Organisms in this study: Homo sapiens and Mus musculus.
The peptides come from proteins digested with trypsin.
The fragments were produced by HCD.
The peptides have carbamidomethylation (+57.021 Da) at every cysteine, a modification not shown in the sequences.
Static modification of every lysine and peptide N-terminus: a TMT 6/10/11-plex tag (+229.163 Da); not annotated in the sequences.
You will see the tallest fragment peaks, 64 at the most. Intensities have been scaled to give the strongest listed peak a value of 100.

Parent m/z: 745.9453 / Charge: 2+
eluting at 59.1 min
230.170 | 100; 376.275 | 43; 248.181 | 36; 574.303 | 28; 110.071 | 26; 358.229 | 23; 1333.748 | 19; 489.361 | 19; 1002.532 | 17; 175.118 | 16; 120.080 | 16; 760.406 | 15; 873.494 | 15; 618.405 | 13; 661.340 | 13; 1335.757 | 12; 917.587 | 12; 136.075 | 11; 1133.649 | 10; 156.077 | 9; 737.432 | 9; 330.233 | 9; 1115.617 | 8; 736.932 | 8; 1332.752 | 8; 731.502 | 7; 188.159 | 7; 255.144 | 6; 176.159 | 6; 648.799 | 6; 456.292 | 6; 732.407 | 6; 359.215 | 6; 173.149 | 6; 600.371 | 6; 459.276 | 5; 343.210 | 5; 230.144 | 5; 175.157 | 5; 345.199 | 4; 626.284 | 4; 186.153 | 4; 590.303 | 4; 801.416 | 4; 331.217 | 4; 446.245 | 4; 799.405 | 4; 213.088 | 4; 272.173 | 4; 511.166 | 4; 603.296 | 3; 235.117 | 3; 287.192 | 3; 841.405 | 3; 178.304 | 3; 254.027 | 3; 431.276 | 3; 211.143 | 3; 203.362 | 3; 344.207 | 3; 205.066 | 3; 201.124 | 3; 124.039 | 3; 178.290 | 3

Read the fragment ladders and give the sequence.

For the precursor at m/z 745.9453 in charge state 2+, the neutral mass is 1489.876 Da.

The y series goes from the C-terminus, and its starting value is water plus a proton (19.018):
y1 376.275: +357.257 = K(+229.16)
y2 489.361: +113.086 = L/I
y3 618.405: +129.044 = E
y(n) 917.587: +299.182 = a gap that may be L/I + W (this step gives no order)
End of the y ladder to MH+: 573.30 = a gap of unknown composition

For the b series, read from the N-terminus and start from a proton (1.007):
b1 358.229: +357.222 = Q with the terminal +229.16
b2 459.276: +101.047 = T
b3 574.303: +115.027 = D
b4 661.340: +87.037 = S
b5 760.406: +99.066 = V
b6 873.494: +113.088 = L/I
b7 1002.532: +129.038 = E
b8 1115.617: +113.085 = L/I
The gap from the last b ion to the whole peptide (MH+, less water) is 357.26, which corresponds to K(+229.16)

Result: QTDSVLELK, 1489.876 Da (calculated). These steps cannot tell L from I.

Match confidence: secure
Matched peaks: 376.275 = y1, 489.361 = y2, 618.405 = y3, 917.587 = y6, 358.229 = b1, 459.276 = b2, 574.303 = b3, 661.340 = b4, 760.406 = b5, 873.494 = b6, 1002.532 = b7, 1115.617 = b8, 330.233 = a1, 732.407 = a5, 736.932 = precursor-18^2+, 737.432 = precursor-17^2+, 230.170 = whole tag